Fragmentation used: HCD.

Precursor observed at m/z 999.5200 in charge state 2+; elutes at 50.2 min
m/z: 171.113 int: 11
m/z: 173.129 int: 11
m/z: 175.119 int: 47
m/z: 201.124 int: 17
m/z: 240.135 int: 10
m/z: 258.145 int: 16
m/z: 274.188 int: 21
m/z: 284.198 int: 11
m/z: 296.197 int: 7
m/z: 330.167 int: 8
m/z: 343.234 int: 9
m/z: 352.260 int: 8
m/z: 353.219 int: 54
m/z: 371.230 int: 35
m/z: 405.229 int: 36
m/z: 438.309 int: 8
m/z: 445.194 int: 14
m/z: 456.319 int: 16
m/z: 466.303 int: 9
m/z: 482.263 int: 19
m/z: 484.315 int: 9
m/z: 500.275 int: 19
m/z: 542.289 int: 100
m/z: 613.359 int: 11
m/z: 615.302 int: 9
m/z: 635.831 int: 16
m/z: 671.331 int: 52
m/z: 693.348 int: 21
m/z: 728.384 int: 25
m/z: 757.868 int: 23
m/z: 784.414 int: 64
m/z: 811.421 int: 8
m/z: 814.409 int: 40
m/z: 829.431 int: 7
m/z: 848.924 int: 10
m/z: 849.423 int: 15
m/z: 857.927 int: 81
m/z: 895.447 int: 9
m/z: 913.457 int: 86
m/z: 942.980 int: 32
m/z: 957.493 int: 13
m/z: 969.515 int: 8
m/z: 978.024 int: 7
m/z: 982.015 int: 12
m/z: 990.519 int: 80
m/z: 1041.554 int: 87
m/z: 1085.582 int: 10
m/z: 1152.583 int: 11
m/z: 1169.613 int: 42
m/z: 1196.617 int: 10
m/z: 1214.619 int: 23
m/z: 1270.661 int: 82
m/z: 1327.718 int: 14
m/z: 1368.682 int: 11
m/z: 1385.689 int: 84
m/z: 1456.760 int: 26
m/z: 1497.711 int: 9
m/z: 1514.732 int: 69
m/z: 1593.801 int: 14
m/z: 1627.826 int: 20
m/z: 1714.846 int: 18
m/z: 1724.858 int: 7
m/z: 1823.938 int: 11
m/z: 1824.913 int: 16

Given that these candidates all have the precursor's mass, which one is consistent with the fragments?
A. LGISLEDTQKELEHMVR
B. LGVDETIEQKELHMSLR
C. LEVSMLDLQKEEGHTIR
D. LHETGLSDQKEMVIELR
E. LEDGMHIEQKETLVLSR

A.

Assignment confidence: confident, 99%
Peak identities:
542.29 → y4
1041.55 → y8
913.46 → y7
1385.69 → y11
1270.66 → y10
857.93 → y14²⁺
990.52 → prec-H2O²⁺
1514.73 → y12
784.41 → y6
353.22 → b4-H2O
671.33 → y5
175.12 → y1
1169.61 → y9
814.41 → y13²⁺
405.23 → y3
371.23 → b4
942.98 → y16²⁺
1456.76 → b13
728.38 → b7
1214.62 → b11
757.87 → y12²⁺
274.19 → y2
693.35 → y11²⁺
1627.83 → y13
500.28 → int(KELE)
1714.85 → y14
201.12 → int(IS)
258.15 → int(KE)
635.83 → y10²⁺
456.32 → a5
849.42 → y14-H2O²⁺+i
445.19 → int(SLED)
1327.72 → b12
957.49 → b9
1823.94 → b16
613.36 → b6
1152.58 → y9-NH3
173.13 → int(IS-CO)
171.11 → b2
284.20 → b3
240.14 → int(KE-H2O)
1196.62 → b11-H2O
1085.58 → b10
848.92 → y14-H2O²⁺
1497.71 → y12-NH3
466.30 → b5-H2O
895.45 → y7-H2O
484.32 → b5
343.23 → a4
811.42 → b8-H2O
330.17 → int(SLE)
829.43 → b8
1724.86 → b15